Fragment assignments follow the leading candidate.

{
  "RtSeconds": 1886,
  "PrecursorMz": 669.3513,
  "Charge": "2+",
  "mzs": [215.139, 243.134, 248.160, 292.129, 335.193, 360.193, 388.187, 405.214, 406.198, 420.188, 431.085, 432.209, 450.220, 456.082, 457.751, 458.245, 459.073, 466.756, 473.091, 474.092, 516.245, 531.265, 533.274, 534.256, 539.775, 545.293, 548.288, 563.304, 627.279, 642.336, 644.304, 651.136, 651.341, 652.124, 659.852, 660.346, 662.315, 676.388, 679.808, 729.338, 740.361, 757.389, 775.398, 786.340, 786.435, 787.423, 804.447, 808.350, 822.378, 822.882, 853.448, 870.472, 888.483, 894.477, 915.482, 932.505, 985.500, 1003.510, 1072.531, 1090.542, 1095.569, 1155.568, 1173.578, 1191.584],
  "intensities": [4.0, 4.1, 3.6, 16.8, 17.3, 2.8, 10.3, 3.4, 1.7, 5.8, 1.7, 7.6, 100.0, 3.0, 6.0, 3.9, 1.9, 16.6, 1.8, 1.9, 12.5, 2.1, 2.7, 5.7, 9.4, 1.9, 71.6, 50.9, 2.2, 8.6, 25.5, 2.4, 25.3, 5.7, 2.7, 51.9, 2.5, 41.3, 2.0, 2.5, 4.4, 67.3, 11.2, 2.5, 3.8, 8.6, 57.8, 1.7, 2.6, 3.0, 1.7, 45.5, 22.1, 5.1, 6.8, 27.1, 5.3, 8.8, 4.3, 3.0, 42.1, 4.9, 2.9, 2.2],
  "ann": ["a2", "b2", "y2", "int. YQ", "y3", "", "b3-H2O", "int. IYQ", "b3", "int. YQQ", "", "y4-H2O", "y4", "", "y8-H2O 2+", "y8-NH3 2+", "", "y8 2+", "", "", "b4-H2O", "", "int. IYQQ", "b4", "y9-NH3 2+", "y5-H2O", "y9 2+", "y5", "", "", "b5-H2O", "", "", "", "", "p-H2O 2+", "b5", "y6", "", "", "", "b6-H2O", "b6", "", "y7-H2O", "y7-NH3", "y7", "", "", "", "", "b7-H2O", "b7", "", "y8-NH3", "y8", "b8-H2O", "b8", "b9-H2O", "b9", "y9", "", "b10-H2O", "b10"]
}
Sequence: EIYQQLIDSTK
Assignment confidence: 99%
Modified residues: none | Chemical formula: C59H96N14O21 | Calculated mass: 1336.6874 Da | Mass error: +0.4 ppm | Matched intensity: 90% | Species: Staphylococcus aureus | Observed mass: 1336.688 Da | Order not shown by the fragments: E1-I2

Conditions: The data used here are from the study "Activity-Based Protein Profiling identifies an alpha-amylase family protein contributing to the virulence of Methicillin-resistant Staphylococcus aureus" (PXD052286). Sample origin: Staphylococcus aureus. Sample conditions: strain: USA300 JE2; material: cells; medium: tryptic soy agar with 100 mM MgCl2; time: 24 h growth; extract: streptavidin enrichment of probe-labelled proteins. Digestion was done with trypsin. Fragmentation: CID; instrument: LTQ Orbitrap.